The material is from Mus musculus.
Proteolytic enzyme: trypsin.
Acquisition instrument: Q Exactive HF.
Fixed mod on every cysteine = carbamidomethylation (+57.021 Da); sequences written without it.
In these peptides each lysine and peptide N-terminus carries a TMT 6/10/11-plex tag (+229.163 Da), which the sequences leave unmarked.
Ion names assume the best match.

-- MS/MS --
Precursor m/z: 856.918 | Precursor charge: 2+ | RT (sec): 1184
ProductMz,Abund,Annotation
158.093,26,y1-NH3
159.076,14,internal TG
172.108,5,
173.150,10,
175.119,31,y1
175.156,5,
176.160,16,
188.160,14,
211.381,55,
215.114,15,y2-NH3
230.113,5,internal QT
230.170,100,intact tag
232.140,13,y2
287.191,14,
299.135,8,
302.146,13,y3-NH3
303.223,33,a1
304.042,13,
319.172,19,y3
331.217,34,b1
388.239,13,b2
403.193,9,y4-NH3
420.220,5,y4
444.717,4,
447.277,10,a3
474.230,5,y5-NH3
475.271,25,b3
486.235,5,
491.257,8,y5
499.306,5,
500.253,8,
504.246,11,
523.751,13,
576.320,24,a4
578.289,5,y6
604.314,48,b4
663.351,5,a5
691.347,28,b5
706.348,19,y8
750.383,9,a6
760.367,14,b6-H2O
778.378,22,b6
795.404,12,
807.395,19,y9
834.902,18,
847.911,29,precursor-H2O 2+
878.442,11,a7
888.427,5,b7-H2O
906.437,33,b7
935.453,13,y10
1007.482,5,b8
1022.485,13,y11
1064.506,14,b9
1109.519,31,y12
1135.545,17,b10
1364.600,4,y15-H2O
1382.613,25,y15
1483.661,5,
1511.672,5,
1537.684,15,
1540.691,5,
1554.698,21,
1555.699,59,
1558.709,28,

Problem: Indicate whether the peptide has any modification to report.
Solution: No, nothing to report.

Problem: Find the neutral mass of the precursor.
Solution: 1711.821 Da, found by subtracting 1.00728 from the m/z and multiplying the difference by 2.

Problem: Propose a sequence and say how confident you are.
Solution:
1. TGSESSQTGASATSGR [99%]

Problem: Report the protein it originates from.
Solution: Eukaryotic translation initiation factor 4B (Eif4b, Q8BGD9), residues 420 to 435.